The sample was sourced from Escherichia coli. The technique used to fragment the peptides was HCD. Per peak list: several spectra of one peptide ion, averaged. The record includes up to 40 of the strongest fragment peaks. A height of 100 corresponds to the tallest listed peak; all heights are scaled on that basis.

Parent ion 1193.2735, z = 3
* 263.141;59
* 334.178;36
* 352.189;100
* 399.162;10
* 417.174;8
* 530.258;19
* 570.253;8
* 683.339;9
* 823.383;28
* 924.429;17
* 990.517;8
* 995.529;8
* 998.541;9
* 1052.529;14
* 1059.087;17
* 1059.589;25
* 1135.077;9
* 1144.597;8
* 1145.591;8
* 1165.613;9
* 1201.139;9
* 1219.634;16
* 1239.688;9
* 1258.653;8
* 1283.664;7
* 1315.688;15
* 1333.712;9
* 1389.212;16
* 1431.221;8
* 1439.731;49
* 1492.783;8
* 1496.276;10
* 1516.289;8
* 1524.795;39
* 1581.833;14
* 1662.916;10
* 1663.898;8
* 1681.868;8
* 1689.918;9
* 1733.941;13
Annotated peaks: 823.383 is y7 | 924.429 is y8 | 1052.529 is y9 | 1165.613 is y10 | 1662.916 is y15 | 1733.941 is y16 | 998.541 is y18^2 | 1144.597 is y20^2 | 1201.139 is y21^2 | 1258.653 is y22^2 | 1315.688 is y23^2 | 1389.212 is y24^2 | 1439.731 is y25^2 | 1496.276 is y26^2 | 1524.795 is y27^2 | 1681.868 is y30^2 | 417.174 is b4 | 530.258 is b5 | 1219.634 is y11-NH3 | 1431.221 is y25-NH3^2 | 1516.289 is y27-NH3^2 | 399.162 is b4-H2O | 570.253 is b6-NH3 | 683.339 is b7-NH3 | 263.141 is internal YV | 334.178 is internal YVA | 1663.898 is y15 isotope
Peptide call: SQSNLGITFNDLYEYVAGLKQAIKTPSEEYAK
How sure: 99%
PTMs: none
Formula: C161H249N39O53
Monoisotopic mass: 3576.7988 Da
Intensity explained: 66%
Taxon: Escherichia coli
Residues the ladder does not order: S1-Q2, S3-N4, Y13-E14, Y15-V16, G18-A22, P26-K32